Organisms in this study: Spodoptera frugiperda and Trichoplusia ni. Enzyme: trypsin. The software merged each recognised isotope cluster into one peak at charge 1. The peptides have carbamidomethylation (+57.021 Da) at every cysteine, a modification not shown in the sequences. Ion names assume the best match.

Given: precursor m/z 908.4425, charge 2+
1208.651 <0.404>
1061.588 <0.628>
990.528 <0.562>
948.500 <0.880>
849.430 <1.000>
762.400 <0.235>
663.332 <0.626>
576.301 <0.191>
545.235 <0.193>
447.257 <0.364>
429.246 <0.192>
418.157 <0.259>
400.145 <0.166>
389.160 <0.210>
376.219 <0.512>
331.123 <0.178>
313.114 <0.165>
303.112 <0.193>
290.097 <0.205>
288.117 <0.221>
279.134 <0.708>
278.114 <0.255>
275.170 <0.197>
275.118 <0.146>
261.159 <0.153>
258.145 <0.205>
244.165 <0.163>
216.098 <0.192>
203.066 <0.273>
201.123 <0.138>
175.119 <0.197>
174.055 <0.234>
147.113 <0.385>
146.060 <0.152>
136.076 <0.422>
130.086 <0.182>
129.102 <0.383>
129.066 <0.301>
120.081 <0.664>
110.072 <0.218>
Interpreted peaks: [(120.081, "Imm-F"), (129.066, "b2"), (129.102, "y1-H2O"), (130.086, "y1-NH3"), (147.113, "y1"), (203.066, "internal-SD"), (216.098, "b3"), (258.145, "y2-NH3"), (261.159, "internal-FI"), (275.170, "y2"), (278.114, "internal-SW[Trp->Kynurenin]"), (288.117, "internal-SEA"), (290.097, "internal-SDS"), (313.114, "b4-H2O"), (331.123, "b4"), (376.219, "y3"), (400.145, "b5-H2O"), (418.157, "b5"), (429.246, "y4-H2O"), (447.257, "y4"), (576.301, "y5"), (663.332, "y6"), (762.400, "y7"), (849.430, "y8"), (948.500, "y9"), (1061.588, "y10"), (1208.651, "y11")]
Shortlist:
#1 GASDSW[Trp->Kynurenin]FIVSVSEATQK (90%)
Modifications: oxidation to kynurenine on W6
Precursor error: +1.0 ppm
Share of listed intensity explained: 73%
Bond coverage: 15 of 16
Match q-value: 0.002
Measured neutral mass: 1814.870 Da